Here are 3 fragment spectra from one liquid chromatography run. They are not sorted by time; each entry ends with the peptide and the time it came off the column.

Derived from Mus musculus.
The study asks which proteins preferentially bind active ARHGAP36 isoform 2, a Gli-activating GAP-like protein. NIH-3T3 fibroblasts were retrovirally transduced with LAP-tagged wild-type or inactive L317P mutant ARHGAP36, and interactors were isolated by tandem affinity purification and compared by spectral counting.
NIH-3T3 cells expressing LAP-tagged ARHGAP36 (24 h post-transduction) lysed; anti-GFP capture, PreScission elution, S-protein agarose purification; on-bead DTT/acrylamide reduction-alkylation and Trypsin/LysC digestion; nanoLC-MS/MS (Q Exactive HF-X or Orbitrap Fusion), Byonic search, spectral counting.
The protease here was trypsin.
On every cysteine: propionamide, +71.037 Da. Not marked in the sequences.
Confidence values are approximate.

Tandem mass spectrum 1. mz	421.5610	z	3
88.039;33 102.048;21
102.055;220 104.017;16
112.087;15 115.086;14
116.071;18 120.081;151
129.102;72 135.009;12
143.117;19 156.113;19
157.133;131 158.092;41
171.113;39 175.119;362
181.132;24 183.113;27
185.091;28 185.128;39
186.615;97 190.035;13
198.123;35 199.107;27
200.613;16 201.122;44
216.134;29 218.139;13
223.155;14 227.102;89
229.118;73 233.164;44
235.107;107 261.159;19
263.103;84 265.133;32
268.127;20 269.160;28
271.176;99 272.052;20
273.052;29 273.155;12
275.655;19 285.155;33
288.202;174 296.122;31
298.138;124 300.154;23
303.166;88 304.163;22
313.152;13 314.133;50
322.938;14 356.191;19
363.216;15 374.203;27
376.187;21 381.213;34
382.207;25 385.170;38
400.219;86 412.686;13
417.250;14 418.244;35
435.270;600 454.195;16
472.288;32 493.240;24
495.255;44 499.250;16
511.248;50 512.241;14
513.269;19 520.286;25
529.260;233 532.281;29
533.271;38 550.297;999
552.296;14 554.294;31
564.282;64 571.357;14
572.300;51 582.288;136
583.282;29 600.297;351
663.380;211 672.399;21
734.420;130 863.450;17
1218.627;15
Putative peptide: KSSPEALDFIR 99%
What each peak is: 550.297 = y4 | 435.270 = y3 | 175.119 = y1 | 600.297 = b6 | 529.260 = b5 | 102.055 = imm E | 663.380 = y5 | 288.202 = y2 | 120.081 = imm F | 582.288 = b6-H2O | 157.133 = AL-CO internal | 734.420 = y6 | 298.138 = PEA internal | 235.107 = DF-CO internal | 271.176 = y2-NH3 | 227.102 = PE internal | 303.166 = b3 | 400.219 = b4 | 263.103 = DF internal | 229.118 = LD internal | 572.300 = a6 | 314.133 = SPE internal | 511.248 = b5-H2O | 233.164 = FI-CO internal | 201.122 = LD-CO internal | 158.092 = y1-NH3 | 185.128 = AL internal | 385.170 = SPEA internal | 533.271 = y4-NH3 | 418.244 = y3-NH3 | 198.123 = b2-H2O | 285.155 = b3-H2O | 88.039 = imm D | 265.133 = b5 2+ | 296.122 = SPE-H2O internal | 532.281 = y4-H2O | 216.134 = b2 | 185.091 = SP internal | 199.107 = b2-NH3 | 382.207 = b4-H2O | 300.154 = ALD internal | 376.187 = LDF internal | 275.655 = y4 2+ | 261.159 = FI internal | 200.613 = b4 2+ | 112.087 = imm R-NH3 | 218.139 = y3 2+
Retention time: 42.3 min

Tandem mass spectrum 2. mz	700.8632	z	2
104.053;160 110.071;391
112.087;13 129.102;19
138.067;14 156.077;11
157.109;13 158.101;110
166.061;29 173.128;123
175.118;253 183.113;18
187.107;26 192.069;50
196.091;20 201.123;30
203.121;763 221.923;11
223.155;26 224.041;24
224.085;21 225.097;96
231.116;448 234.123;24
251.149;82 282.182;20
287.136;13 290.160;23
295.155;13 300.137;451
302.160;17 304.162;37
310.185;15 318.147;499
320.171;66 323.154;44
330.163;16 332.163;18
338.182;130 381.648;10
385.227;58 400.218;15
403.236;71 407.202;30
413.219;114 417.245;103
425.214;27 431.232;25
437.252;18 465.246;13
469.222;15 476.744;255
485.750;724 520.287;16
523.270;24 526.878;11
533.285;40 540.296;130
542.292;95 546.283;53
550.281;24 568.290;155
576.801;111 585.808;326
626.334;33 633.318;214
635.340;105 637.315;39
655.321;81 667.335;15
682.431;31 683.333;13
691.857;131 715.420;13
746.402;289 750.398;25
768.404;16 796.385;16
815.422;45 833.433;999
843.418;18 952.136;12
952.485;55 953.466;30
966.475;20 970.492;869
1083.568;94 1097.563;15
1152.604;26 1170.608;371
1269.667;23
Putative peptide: MVSIHSLSELER 99%
What each peak is: 833.433 = y7 | 970.492 = y8 | 203.121 = a2 | 485.750 = y8 2+ | 318.147 = b3 | 300.137 = b3-H2O | 231.116 = b2 | 110.071 = imm H | 1170.608 = y10 | 585.808 = y10 2+ | 746.402 = y6 | 476.744 = y8-H2O 2+ | 175.118 = y1 | 633.318 = y5 | 104.053 = imm M | 568.290 = b5 | 691.857 = precursor-H2O 2+ | 540.296 = a5 | 338.182 = SIH internal | 173.128 = SI-CO internal | 413.219 = b4-H2O | 576.801 = y10-H2O 2+ | 635.340 = y11 2+ | 417.245 = y3 | 225.097 = HS internal | 542.292 = y9 2+ | 1083.568 = y9 | 251.149 = IH internal | 655.321 = b6 | 403.236 = a4 | 320.171 = SIH-H2O internal | 952.485 = y8-H2O | 546.283 = y4 | 815.422 = y7-H2O | 533.285 = y9-H2O 2+ | 637.315 = b6-H2O | 304.162 = y2 | 626.334 = y11-H2O 2+ | 201.123 = SI internal | 953.466 = y8-NH3 | 425.214 = SIHS internal | 223.155 = IH-CO internal | 187.107 = VS internal | 1152.604 = y10-H2O | 750.398 = b7-H2O | 431.232 = b4 | 550.281 = b5-H2O | 1269.667 = y11 | 966.475 = b9-H2O | 437.252 = VSIH internal | 183.113 = SI-H2O internal | 330.163 = LSE internal | 768.404 = b7 | 400.218 = y3-NH3 | 1097.563 = b10 | 112.087 = imm R-NH3 | 287.136 = y2-NH3 | 157.109 = y1-H2O
Retention time: 48.5 min

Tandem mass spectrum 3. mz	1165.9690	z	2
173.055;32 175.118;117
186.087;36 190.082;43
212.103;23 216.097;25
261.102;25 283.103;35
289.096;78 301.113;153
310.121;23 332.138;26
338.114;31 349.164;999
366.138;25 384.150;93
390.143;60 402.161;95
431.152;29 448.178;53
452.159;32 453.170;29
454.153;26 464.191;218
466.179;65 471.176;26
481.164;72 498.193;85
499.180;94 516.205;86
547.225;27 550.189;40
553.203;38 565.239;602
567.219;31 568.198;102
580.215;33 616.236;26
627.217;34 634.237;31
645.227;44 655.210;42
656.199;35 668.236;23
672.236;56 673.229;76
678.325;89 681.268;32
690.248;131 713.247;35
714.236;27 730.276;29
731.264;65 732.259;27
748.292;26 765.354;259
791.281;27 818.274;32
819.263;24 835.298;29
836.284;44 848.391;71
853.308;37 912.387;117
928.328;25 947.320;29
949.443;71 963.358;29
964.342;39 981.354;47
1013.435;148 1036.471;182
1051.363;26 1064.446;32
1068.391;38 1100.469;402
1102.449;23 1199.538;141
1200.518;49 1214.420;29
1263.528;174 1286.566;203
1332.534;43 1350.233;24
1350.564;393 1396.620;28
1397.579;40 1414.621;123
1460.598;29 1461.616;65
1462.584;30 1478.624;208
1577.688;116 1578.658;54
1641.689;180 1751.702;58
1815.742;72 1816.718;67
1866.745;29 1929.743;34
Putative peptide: N(deam)GQTNCYQSYSTM(ox)SITDCR 95%
What each peak is: 349.164 = y2 | 565.239 = y4 | 1100.469 = y9 | 1350.564 = y11 | 765.354 = y6 | 464.191 = y3 | 1478.624 = y12 | 1286.566 = y11-CH4SO | 1036.471 = y9-CH4SO | 1641.689 = y13 | 1263.528 = y10 | 301.113 = b3 | 1013.435 = y8 | 1199.538 = y10-CH4SO | 690.248 = b6 | 1414.621 = y12-CH4SO | 175.118 = y1 | 912.387 = y7 | 1577.688 = y13-CH4SO | 402.161 = b4 | 499.180 = b5-NH3 | 384.150 = b4-H2O | 678.325 = y5 | 516.205 = b5 | 498.193 = b5-H2O | 289.096 = NC internal | 673.229 = b6-NH3 | 1815.742 = y14 | 949.443 = y8-CH4SO | 848.391 = y7-CH4SO | 390.143 = TNC internal | 672.236 = b6-H2O | 836.284 = b7-NH3 | 964.342 = b8-NH3 | 1068.391 = b9 | 553.203 = TNCY internal | 853.308 = b7 | 186.087 = GQ internal | 283.103 = b3-H2O | 580.215 = NCYQ internal | 173.055 = b2 | 452.159 = NCY internal | 338.114 = CY internal | 835.298 = b7-H2O | 963.358 = b8-H2O | 1460.598 = y12-H2O | 547.225 = y4-H2O | 332.138 = y2-NH3 | 1051.363 = b9-NH3 | 216.097 = TN internal | 261.102 = NC-CO internal | 310.121 = CY-CO internal
Retention time: 37.5 min